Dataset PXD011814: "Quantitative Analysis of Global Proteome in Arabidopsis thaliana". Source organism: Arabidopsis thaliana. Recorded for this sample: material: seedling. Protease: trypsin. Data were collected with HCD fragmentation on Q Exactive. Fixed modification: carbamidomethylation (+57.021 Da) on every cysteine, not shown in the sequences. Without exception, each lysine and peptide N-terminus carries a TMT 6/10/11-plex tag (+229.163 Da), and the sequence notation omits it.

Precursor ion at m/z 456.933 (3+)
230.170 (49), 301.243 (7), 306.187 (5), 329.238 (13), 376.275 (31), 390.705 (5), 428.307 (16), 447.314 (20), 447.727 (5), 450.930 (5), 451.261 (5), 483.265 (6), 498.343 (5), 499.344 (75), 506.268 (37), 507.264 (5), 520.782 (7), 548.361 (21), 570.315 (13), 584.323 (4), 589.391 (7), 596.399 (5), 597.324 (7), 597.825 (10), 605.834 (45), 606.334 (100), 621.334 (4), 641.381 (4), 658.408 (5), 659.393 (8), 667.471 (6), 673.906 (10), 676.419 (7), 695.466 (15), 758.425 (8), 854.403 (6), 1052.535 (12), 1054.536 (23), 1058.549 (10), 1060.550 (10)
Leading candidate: VLSNDNVK + a sodium ion in place of a proton (+21.982 Da) (site open)
Probability: 0.35
Competing matches: something unlisted (prob. 0.65)
Precursor neutral mass: 1367.777 Da
Peak annotations:
230.170 49 tag ion
301.243 7 a1
306.187 5 unassigned
329.238 13 b1
376.275 31 y1
390.705 5 unassigned
428.307 16 unassigned
447.314 20 unassigned
447.727 5 unassigned
450.930 5 precursor-H2O+++
451.261 5 precursor-NH3+++
483.265 6 unassigned
498.343 5 unassigned
499.344 75 unassigned
506.268 37 unassigned
507.264 5 unassigned
520.782 7 y7++
548.361 21 unassigned
570.315 13 unassigned
584.323 4 unassigned
589.391 7 y3
596.399 5 unassigned
597.324 7 unassigned
597.825 10 unassigned
605.834 45 unassigned
606.334 100 unassigned
621.334 4 unassigned
641.381 4 unassigned
658.408 5 unassigned
659.393 8 unassigned
667.471 6 unassigned
673.906 10 unassigned
676.419 7 unassigned
695.466 15 unassigned
758.425 8 unassigned
854.403 6 unassigned
1052.535 12 unassigned
1054.536 23 unassigned
1058.549 10 unassigned
1060.550 10 unassigned